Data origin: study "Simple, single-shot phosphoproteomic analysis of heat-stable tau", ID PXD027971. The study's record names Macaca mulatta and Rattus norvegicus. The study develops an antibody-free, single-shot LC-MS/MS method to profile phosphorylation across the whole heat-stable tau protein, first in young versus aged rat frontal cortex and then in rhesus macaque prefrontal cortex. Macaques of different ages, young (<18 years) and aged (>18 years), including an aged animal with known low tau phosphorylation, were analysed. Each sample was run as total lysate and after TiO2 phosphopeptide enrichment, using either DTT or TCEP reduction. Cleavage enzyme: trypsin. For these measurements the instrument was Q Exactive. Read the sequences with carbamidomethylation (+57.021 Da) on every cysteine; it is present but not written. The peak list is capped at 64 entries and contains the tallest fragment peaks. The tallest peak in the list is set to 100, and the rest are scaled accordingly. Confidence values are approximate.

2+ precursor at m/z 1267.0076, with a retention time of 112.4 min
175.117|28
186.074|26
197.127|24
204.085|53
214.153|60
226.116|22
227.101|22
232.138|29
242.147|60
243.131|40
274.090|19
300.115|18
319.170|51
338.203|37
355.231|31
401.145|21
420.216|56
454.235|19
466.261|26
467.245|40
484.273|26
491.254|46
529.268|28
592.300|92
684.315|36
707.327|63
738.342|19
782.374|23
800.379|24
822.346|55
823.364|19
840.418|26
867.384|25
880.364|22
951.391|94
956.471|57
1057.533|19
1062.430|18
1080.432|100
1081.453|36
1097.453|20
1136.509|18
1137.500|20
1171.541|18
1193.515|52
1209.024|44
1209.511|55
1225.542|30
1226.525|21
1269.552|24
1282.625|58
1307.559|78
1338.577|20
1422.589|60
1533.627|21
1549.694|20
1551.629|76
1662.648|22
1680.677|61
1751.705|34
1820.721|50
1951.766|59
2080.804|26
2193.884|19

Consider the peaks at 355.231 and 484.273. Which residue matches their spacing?
Observed 129.042, residue mass 129.043, matched to glutamate (E).

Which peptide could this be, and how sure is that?
QILEMS[Phospho]AEEDNLEEDDTATSGR
Probability: 0.99

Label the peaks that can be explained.
- y10, 1080.432
- y9, 951.391
- y6, 592.300
- y12, 1307.559
- y14, 1551.629
- y7, 707.327
- y15, 1680.677
- a2, 214.153
- b2, 242.147
- y13, 1422.589
- y18-H3PO4, 1951.766
- y4, 420.216
- y8, 822.346
- y11, 1193.515
- y3, 319.170
- y17-H3PO4, 1820.721
- y5, 491.254
- b4-NH3, 467.245
- internal-LE, 243.131
- b3-NH3, 338.203
- y16, 1751.705
- b3, 355.231
- y2, 232.138
- y1, 175.117
- b4-H2O, 466.261
- y19-H3PO4, 2080.804
- b4, 484.273
- y15-H2O, 1662.648
- y14-H2O, 1533.627
- y20-H3PO4 2+, 1097.453
- y20-H3PO4, 2193.884
- y10-H2O, 1062.430